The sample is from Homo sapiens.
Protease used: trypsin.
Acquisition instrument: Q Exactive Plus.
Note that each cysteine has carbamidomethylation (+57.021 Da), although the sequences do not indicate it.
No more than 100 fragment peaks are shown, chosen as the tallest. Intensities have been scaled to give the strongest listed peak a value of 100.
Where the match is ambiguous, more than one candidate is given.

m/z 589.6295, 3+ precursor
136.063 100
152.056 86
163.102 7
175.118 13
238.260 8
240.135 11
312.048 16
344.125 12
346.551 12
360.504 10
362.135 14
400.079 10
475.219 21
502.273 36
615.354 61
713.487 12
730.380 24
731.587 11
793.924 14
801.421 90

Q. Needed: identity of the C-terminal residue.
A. Arginine, i.e. R.

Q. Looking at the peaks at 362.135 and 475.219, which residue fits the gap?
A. Difference 113.084, in line with leucine or isoleucine (L/I) (residue mass 113.084).

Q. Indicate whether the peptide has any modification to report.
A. No, nothing to report.

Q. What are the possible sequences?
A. MTELYQSLADLNNVR
Probability: 99%

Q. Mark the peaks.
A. [(175.118, "y1"), (344.125, "b3-H2O"), (362.135, "b3"), (475.219, "b4"), (502.273, "y4"), (615.354, "y5"), (730.380, "y6"), (801.421, "y7")]